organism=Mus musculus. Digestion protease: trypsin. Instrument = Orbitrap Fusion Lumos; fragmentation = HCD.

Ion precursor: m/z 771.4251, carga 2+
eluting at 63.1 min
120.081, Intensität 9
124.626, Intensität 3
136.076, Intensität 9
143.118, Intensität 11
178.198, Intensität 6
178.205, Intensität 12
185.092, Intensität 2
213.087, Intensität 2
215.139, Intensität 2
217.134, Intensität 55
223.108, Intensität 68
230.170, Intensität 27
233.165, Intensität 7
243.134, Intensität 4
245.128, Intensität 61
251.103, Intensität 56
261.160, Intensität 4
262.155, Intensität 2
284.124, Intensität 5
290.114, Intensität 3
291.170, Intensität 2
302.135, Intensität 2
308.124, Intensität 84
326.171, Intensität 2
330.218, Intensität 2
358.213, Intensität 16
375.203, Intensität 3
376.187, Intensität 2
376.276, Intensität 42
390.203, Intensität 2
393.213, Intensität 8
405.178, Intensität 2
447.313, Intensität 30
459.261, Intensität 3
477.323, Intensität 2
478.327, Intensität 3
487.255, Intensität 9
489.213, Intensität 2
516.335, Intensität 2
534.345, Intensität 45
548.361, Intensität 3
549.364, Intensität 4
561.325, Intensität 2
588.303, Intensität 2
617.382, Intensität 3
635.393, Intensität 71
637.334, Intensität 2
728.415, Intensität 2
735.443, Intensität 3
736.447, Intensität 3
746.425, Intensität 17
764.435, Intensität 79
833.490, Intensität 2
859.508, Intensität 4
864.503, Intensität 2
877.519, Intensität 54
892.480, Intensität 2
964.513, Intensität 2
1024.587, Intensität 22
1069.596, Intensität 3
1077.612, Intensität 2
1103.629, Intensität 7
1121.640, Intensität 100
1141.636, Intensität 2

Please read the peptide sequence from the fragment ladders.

The precursor at m/z 771.4251 with charge 2+ has a neutral mass of 1540.836 Da.

y ladder as read from the C-terminus, with water plus a proton (19.018) as the base:
y1 376.276: +357.258 = K(+229.16)
y2 447.313: +71.037 = A
y3 534.345: +87.032 = S
y4 635.393: +101.048 = T
y5 764.435: +129.042 = E
y6 877.519: +113.084 = L/I
y7 1024.587: +147.068 = F
y8 1121.640: +97.053 = P
Step from the last y ion to MH+: 420.20 = a gap (residues unknown)

b series, N-terminal residue first, counted from a proton (1.007):
b2 251.103: +250.096 = a mass that would fit S + Y
b3 308.124: +57.021 = G

b 308.124 plus y 1121.640 differs from the neutral mass plus two protons by 113.09 = L/I

From these steps alone: <250.096>GLPFLETSAK(+229.16). I and L are not distinguished.

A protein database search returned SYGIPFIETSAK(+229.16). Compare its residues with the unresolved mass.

SY weighs 250.095, for the gap of 250.096.
Peptide mass: 1540.834 Da (calculated).

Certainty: confident
Ion assignments:
| m/z | ion |
|---|---|
| 1121.640 | y8 |
| 308.124 | b3 |
| 764.435 | y5 |
| 635.393 | y4 |
| 223.108 | a2 |
| 245.128 | internal-PF |
| 251.103 | b2 |
| 217.134 | internal-PF-CO |
| 877.519 | y6 |
| 534.345 | y3 |
| 376.276 | y1 |
| 447.313 | y2 |
| 230.170 | whole tag |
| 1024.587 | y7 |
| 746.425 | y5-H2O |
| 358.213 | internal-IPF |
| 120.081 | imm. F |
| 136.076 | imm. Y |
| 487.255 | internal-PFIE |
| 233.165 | internal-FI-CO |
| 1103.629 | y8-H2O |
| 261.160 | internal-FI |
| 243.134 | internal-IE |
| 859.508 | y6-H2O |
| 617.382 | y4-H2O |
| 290.114 | b3-H2O |
| 215.139 | internal-IE-CO |
| 561.325 | y8++ |
| 588.303 | internal-PFIET |
| 516.335 | y3-H2O |
| 390.203 | internal-FIE |